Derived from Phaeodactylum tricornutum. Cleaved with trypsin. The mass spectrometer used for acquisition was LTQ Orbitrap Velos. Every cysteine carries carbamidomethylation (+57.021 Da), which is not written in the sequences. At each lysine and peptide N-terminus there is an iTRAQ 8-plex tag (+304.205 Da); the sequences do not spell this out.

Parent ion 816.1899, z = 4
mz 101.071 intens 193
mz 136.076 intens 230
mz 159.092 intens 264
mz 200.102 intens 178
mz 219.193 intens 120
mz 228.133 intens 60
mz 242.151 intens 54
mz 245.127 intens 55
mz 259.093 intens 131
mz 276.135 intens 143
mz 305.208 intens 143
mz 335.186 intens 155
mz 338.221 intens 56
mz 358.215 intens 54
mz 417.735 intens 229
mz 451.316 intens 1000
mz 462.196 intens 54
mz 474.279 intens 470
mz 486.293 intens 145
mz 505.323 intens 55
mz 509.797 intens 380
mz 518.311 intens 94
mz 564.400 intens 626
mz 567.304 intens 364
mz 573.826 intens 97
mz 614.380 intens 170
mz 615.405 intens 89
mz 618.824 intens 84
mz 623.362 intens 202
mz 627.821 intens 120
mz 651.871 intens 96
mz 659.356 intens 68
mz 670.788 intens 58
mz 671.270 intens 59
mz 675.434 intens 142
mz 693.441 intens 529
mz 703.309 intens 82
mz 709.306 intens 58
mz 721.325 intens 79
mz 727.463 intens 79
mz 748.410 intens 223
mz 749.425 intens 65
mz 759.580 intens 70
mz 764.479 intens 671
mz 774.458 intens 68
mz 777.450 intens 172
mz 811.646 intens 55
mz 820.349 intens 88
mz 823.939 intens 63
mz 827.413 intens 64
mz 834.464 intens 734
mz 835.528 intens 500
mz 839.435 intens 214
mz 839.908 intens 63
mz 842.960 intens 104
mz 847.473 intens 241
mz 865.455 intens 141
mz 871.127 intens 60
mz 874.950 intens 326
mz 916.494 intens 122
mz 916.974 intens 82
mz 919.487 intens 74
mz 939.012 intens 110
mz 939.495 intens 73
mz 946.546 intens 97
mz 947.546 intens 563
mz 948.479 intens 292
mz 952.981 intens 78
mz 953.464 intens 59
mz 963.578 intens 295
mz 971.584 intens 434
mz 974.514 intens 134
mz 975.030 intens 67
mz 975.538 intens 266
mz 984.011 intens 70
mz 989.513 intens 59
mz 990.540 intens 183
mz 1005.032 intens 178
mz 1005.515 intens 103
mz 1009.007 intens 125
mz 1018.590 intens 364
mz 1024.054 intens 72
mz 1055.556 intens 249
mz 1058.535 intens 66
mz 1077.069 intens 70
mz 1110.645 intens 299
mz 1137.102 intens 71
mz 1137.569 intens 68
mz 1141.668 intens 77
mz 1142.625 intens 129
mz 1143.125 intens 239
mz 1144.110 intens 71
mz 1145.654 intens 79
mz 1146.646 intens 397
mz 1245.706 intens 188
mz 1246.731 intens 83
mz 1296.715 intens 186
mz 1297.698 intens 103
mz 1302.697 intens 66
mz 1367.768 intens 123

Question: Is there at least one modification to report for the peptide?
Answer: Nope.

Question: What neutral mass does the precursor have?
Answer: 3260.730 Da, i.e. (m/z − 1.00728) × 4.

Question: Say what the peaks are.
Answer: 451.32 [y1], 834.46 [b5], 764.48 [y4], 564.40 [y2], 947.55 [b6], 693.44 [y3], 835.53 [y5], 1146.65 [b8], 567.30 [b2], 1018.59 [b7], 1110.65 [y7], 963.58 [y6], 159.09 [imm. W], 101.07 [imm. Q], 1245.71 [b9], 1296.72 [y8], 200.10 [internal AQ], 777.45 [b4], 276.14 [internal FQ], 675.43 [y3-H2O], 1009.01 [y15++], 1367.77 [y9], 946.55 [y6-NH3], 1058.54 [y16++], 228.13 [internal QV], 338.22 [y3-H2O++], 242.15 [internal GLA]

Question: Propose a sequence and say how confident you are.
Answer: FDPLGLAQVGSEQTFAWFQAAELK 0.99